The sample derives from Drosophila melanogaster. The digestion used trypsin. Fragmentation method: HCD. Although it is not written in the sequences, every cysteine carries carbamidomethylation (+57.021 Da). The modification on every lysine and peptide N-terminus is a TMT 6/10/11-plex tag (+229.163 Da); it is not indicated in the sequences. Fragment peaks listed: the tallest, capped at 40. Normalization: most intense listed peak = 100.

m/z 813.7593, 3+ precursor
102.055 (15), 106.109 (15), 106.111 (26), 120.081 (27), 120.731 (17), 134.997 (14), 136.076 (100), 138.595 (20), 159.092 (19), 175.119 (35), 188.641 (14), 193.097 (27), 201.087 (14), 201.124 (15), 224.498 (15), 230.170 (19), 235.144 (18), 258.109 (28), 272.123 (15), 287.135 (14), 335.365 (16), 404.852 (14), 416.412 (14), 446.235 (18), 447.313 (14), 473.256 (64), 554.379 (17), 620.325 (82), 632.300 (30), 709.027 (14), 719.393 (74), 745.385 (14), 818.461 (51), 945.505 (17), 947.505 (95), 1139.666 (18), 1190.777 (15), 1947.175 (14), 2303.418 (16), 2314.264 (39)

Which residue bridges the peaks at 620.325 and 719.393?
Subtraction gives 99.068, which matches the residue mass of valine (V) (99.068).

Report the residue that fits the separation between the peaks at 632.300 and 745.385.
The observed gap, 113.085, agrees with the residue mass of leucine or isoleucine (L/I), 113.084.

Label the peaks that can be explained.
175.119: y(1) +R, 446.235: y(4) +AAE, 632.300: y(6) +GE, 745.385: y(7) +I, 945.505: y(9) +IS, 473.256: b(2) +NE, 620.325: b(3) +F, 719.393: b(4) +V, 818.461: b(5) +V, 947.505: b(6) +E, 287.135: y(2)-NH3, 201.087: int(EA), 201.124: int(IS), 258.109: int(GEA), 272.123: int(VGD), 102.055: imm E, 120.081: imm F, 136.076: imm Y, 230.170: tag ion

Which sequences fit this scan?
#1 NEFVVEYVGDLISIGEAAER (near certain)